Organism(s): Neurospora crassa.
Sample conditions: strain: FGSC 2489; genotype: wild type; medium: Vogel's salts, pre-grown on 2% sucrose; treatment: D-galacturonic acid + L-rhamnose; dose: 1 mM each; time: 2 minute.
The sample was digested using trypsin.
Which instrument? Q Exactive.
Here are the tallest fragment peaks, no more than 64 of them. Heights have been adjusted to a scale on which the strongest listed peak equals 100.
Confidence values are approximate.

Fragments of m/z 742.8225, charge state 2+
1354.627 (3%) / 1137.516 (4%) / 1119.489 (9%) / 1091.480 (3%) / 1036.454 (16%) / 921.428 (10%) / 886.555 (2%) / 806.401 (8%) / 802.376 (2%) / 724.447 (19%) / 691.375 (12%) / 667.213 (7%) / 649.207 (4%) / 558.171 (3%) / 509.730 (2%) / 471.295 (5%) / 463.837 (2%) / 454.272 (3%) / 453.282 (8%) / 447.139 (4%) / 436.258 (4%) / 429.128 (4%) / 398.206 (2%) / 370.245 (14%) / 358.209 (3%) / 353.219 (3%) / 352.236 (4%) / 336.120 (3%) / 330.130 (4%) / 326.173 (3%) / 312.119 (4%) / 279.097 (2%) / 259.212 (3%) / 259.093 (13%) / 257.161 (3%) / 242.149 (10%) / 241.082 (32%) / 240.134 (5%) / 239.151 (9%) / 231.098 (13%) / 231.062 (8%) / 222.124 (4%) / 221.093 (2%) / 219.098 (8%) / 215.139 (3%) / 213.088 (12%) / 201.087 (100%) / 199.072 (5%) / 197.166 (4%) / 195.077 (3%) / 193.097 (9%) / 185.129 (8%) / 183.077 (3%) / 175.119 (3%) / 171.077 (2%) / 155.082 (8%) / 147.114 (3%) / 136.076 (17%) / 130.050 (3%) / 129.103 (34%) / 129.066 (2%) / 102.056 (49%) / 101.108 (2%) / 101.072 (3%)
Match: KQLTGYDDDTEEA
Assignment confidence: very high, 99%
Modified residues: none
Elemental formula: C61H93N15O28
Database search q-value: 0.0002
Organism: Neurospora crassa
Order not shown by the fragments: K1-Q2, G5-Y6, E12-A13
Fragment annotation: [(101.07, "imm(Q)"), (101.11, "a1"), (102.06, "imm(E)"), (136.08, "imm(Y)"), (193.10, "int(GY-CO)"), (201.09, "y2-H2O"), (213.09, "int(TE-H2O)"), (215.14, "int(LT)"), (219.10, "y2"), (221.09, "int(GY)"), (231.06, "int(DD)"), (231.10, "int(TE)"), (239.15, "b2-H2O"), (240.13, "b2-NH3"), (241.08, "int(EE-H2O)"), (242.15, "int(QL)"), (257.16, "b2"), (259.09, "int(EE)"), (279.10, "int(YD)"), (330.13, "y3-H2O"), (336.12, "int(GYD)"), (352.24, "b3-H2O"), (353.22, "b3-NH3"), (370.25, "b3"), (447.14, "int(DDDT)"), (453.28, "b4-H2O"), (454.27, "b4-NH3"), (471.30, "b4"), (509.73, "b9-H2O^2"), (691.38, "b6"), (806.40, "b7"), (921.43, "b8"), (1036.45, "b9"), (1119.49, "b10-H2O"), (1137.52, "b10")]